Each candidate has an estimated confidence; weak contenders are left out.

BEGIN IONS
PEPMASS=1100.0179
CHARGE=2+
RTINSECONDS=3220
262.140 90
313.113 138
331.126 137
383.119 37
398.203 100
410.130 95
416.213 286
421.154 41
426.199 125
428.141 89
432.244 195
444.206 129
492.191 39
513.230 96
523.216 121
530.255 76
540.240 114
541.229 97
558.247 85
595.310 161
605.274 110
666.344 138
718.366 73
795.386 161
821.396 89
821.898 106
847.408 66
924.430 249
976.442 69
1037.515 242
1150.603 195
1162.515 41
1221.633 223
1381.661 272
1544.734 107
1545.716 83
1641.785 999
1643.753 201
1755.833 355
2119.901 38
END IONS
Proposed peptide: N[Deamidated]GTGINPYC[Carbamidomethyl]ALIEEAYGLDK
Match confidence: near certain, 99%
Other candidates: nothing close
Mods: deamidation on N1 and carbamidomethylation on C9 | Formula: C96H147N23O34S | Error: +0.5 ppm | Protein: Importin subunit alpha-5 (KPNA1, P52294) | Organism: Homo sapiens | Order not shown by the fragments: N1-G4, G17-L18, D19-K20
Peak labels: {"262.14": "y2", "313.11": "b4-18", "331.13": "b4", "416.21": "a5", "421.15": "internal PYC[Carbamidomethyl]", "426.20": "b5-18", "432.24": "y4", "444.21": "b5", "492.19": "internal PYC[Carbamidomethyl]A", "530.26": "a6", "540.24": "b6-18", "541.23": "b6-17", "558.25": "b6", "595.31": "y5", "605.27": "internal PYC[Carbamidomethyl]AL", "666.34": "y6", "795.39": "y7", "821.40": "y14^2", "821.90": "y14^2 M+1", "924.43": "y8", "1037.52": "y9", "1150.60": "y10", "1162.52": "b11", "1221.63": "y11", "1381.66": "y12", "1544.73": "y13", "1641.79": "y14", "1755.83": "y15"}

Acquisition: The sample was prepared from Homo sapiens. Sample details: run type: fraction series; strain: MHCC97H; material: cells; health: hepatocellular carcinoma; method: Q Exactive, data-dependent LC-MS/MS; fraction: fraction 5. Fragmentation | HCD.